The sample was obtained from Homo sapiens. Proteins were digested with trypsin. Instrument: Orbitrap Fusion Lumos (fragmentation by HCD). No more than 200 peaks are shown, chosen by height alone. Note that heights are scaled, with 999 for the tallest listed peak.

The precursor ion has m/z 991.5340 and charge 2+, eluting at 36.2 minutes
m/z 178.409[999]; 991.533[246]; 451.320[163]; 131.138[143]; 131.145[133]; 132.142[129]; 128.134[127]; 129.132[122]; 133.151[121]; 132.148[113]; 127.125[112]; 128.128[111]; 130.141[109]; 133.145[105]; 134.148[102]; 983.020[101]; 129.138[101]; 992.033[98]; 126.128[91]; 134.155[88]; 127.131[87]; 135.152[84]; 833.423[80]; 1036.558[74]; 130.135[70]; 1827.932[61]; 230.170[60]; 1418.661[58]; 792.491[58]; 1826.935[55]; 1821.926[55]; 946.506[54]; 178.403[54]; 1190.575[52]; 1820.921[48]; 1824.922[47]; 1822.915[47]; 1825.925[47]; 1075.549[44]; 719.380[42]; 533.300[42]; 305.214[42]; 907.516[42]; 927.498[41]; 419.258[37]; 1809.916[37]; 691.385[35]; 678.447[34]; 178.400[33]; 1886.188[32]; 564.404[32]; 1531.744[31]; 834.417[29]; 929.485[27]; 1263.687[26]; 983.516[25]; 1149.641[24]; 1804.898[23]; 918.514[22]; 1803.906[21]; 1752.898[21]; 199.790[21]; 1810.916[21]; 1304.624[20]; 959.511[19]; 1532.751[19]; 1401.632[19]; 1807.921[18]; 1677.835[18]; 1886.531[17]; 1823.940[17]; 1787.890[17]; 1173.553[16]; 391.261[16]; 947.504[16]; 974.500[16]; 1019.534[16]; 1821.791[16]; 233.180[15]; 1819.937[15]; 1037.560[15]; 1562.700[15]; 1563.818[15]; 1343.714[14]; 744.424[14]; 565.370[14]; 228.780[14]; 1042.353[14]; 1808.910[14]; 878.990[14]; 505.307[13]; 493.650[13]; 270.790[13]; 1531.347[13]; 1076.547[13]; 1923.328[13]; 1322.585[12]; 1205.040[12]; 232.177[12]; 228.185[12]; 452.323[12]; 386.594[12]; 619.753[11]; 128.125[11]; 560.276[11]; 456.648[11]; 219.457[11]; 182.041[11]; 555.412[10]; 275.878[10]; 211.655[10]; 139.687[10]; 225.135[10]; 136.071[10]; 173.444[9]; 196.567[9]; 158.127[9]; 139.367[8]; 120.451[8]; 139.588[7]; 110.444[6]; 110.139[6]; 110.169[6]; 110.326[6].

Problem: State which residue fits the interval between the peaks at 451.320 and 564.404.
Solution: A residue mass of 113.084, that of leucine or isoleucine (L/I), matches the observed gap of 113.084.

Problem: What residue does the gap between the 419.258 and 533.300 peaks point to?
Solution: Measured gap 114.042 versus residue mass 114.043: a match to asparagine (N).

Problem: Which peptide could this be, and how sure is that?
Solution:
1) [TMTpro]-NNWNIEDNNIK[TMTpro] (99%)

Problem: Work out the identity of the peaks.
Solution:
y1+ 451.32
y2+ 564.40
y3+ 678.45
y4+ 792.49
y5+ 907.52
y6+ 1036.56
y7+ 1149.64
y8+ 1263.69
y10+ 1563.82
b1+ 419.26
b2+ 533.30
b3+ 719.38
b4+ 833.42
b5+ 946.51
b6+ 1075.55
b7+ 1190.58
b8+ 1304.62
b9+ 1418.66
b10+ 1531.74
y6-NH3+ 1019.53
b5-NH3+ 929.49
b7-NH3+ 1173.55
b9-NH3+ 1401.63
a1+ 391.26
a2+ 505.31
a3+ 691.39
a5+ 918.51
prec-NH3++ 983.02
prec++ 991.53
cleaved tag 305.21
reporter 126.13
reporter 127.13
reporter 127.13
reporter 128.13
reporter 128.13
reporter 128.13
reporter 129.13
reporter 129.14
reporter 130.14
reporter 130.14
reporter 131.14
reporter 131.15
reporter 132.14
reporter 132.15
reporter 133.15
reporter 133.15
reporter 134.15
reporter 134.16
reporter 135.15
y1+ isotope 452.32
b5+ isotope 947.50
prec-NH3++ isotope 983.52
prec++ isotope 992.03
y6+ isotope 1037.56
b6+ isotope 1076.55
b10+ isotope 1532.75